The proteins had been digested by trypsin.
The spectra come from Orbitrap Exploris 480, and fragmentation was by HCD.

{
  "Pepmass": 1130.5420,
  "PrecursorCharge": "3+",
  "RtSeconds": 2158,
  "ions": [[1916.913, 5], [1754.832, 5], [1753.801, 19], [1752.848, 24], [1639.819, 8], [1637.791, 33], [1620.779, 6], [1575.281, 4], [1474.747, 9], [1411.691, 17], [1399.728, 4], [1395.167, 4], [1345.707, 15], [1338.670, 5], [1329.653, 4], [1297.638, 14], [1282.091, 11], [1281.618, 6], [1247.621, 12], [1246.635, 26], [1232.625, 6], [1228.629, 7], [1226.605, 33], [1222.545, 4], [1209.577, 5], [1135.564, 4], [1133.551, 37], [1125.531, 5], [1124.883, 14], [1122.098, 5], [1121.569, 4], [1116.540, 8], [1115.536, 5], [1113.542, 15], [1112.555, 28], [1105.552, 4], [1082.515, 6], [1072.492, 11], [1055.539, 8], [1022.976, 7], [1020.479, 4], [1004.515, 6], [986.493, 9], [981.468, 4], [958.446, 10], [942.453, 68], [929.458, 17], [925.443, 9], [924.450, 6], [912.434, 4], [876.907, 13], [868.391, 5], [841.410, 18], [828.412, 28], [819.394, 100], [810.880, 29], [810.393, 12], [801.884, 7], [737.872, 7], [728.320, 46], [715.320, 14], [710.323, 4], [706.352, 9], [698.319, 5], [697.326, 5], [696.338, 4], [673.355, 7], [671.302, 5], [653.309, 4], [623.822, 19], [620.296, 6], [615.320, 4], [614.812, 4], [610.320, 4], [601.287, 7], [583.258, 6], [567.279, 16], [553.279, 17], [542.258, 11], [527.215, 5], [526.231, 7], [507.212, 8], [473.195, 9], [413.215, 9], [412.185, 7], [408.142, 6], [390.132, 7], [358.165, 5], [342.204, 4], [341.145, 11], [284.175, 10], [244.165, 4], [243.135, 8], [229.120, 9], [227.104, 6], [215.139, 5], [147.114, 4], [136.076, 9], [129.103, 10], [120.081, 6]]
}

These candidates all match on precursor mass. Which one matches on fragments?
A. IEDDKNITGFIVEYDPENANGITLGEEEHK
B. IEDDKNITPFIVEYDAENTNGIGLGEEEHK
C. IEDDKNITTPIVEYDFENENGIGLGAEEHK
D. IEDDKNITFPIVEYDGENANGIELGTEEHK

Option A.

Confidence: almost certain
Annotated peaks: immonium F 120.081, y1-H2O 129.103, immonium Y 136.076, y1 147.114, a2 215.139, internal PE 227.104, internal VE 229.120, b2 243.135, y2 284.175, internal PEN 341.145, internal IVE 342.204, b3 358.165, internal EYD-H2O 390.132, internal EYD 408.142, internal PENA 412.185, y3 413.215, b4 473.195, internal VEYD 507.212, y4 542.258, b10++ 567.279, b5 601.287, b11-H2O++ 614.812, b11++ 623.822, y5 671.302, b12++ 673.355, b6-H2O 697.326, y13++ 706.352, y6-H2O 710.323, b6 715.320, y6 728.320, b13++ 737.872, b7-H2O 810.393, b14-NH3++ 810.880, b14++ 819.394, b7 828.412, y7 841.410, b15-NH3++ 868.391, b15++ 876.907, b8-NH3 912.434, y8-H2O 924.450, b16++ 925.443, b8 929.458, y8 942.453, y17++ 958.446, b17-NH3++ 981.468, b9 986.493, y18++ 1022.976, y9 1055.539, y19++ 1072.492, b19++ 1082.515, a10 1105.552, y10 1112.555, b10-H2O 1115.536, b10-NH3 1116.540, precursor-NH3+++ 1124.883, b10 1133.551, y11-NH3 1209.577, y22-NH3++ 1222.545, y11 1226.605, b11-H2O 1228.629, b11 1246.635, y23++ 1281.618, y12 1297.638, y24-NH3++ 1329.653, b12 1345.707, y25++ 1395.167, y13 1411.691, b13 1474.747, b14-NH3 1620.779, b14 1637.791, b15 1752.848